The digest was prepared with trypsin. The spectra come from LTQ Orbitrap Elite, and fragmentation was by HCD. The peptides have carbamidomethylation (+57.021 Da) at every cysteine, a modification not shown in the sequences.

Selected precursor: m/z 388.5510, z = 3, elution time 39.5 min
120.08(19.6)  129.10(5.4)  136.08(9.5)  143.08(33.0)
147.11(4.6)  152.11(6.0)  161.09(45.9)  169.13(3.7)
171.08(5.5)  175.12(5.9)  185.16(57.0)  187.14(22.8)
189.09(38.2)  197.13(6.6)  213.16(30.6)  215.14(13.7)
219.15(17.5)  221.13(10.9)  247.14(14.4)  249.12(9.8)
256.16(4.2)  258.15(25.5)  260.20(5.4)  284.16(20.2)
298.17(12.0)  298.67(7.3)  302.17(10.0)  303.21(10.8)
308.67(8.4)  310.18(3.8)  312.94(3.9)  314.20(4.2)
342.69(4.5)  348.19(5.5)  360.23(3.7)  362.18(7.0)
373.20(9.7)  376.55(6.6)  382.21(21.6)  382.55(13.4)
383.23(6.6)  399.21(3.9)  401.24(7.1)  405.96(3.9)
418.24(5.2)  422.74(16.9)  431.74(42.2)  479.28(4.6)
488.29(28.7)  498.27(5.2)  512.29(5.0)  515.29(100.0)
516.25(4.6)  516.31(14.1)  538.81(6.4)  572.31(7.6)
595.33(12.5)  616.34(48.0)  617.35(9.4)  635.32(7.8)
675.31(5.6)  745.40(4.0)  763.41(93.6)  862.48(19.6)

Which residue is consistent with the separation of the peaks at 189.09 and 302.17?
The spacing of 113.08 matches leucine or isoleucine (L/I), whose residue mass is 113.08.

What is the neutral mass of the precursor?
1162.631 Da. Working: subtract the proton mass 1.00728 from the m/z, then multiply by 3.

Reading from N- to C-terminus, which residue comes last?
It is lysine (K).

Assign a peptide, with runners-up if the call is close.
STIVFTPDRK (confidence 0.99)

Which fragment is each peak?
y4+ at 515.29, y6+ at 763.41, int IV-CO at 185.16, y5+ at 616.34, a2+ at 161.09, y7++ at 431.74, b2+ at 189.09, int IV at 213.16, y8++ at 488.29, y4++ at 258.15, int TI-CO at 187.14, y6++ at 382.21, b3-H2O+ at 284.16, y7+ at 862.48, imm. F at 120.08, int VF-CO at 219.15, y7-H2O++ at 422.74, int VF at 247.14, int TI at 215.14, precursor-H2O+++ at 382.55, int FT-CO at 221.13, y2+ at 303.21, b3+ at 302.17, int FT at 249.12, y6-H2O++ at 373.20, y5++ at 308.67, b4+ at 401.24, int TI-H2O at 197.13, b4-H2O+ at 383.23, y9++ at 538.81, y2++ at 152.11, b2-H2O+ at 171.08, int VFT at 348.19, y1-H2O+ at 129.10, y3+ at 418.24, y8-H2O++ at 479.28, y1+ at 147.11, int TIV at 314.20, y6-H2O+ at 745.40, int IVF at 360.23

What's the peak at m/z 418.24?
At m/z 418.24 the ion is y3+, which denotes the last 3 residues (DRK), charge 1+.